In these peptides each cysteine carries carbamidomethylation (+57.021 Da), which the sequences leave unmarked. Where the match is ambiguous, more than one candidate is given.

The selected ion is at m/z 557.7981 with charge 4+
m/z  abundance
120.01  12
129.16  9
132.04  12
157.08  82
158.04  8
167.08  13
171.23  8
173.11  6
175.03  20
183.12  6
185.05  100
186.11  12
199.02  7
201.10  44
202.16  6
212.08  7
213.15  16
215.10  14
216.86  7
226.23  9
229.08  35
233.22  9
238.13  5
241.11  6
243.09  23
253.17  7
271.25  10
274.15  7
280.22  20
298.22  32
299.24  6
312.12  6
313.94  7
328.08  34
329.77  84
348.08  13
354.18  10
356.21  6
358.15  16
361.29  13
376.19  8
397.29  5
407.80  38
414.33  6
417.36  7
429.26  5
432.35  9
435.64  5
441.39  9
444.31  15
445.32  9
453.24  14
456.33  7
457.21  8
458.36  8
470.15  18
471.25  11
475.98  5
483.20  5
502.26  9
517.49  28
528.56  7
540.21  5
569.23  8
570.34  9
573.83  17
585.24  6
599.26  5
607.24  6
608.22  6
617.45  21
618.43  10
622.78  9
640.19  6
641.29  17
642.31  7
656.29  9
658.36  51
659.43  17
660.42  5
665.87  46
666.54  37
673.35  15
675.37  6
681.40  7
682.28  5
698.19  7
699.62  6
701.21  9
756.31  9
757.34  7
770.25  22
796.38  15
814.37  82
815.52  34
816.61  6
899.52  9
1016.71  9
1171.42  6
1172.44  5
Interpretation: NQKVVEEAPSIFLDPETRR
Confidence in the match: 99%
Formula: C97H158N28O32
Theoretical neutral mass: 2227.1597 Da
Bonds covered: 12 of 18
Protein's organism: Rattus norvegicus
Measured neutral mass: 2227.163 Da
Residues whose order the peaks leave open: N1-Q2, K3-V4, F12-D14, P15-E16, T17-R18
What each peak is: 120.01 (Imm-F); 157.08 (y1-18); 175.03 (y1); 215.10 (a2); 243.09 (b2); 329.77 (y5^2); 354.18 (b3-17); 432.35 (y3); 453.24 (b4-17); 470.15 (b4); 517.49 (y8^2); 569.23 (b5); 573.83 (y9^2); 617.45 (y10^2); 641.29 (y5-17); 642.31 (y5-17 iso1); 658.36 (y5); 659.43 (y5 iso1); 665.87 (y11^2); 681.40 (b6-17); 698.19 (b6); 701.21 (y12^2); 756.31 (y6-17)

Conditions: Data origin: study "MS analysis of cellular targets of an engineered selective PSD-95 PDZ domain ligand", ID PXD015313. This sample is of Rattus norvegicus origin. Sample conditions: strain: Sprague-Dawley; material: brain lysate pull-down; extract: streptavidin pull-down, in-gel tryptic digest. The sample was digested using trypsin. Mass spectrometer Orbitrap Fusion Lumos, fragmentation HCD. Low-resolution MS/MS; allow 0.5 m/z on fragment masses.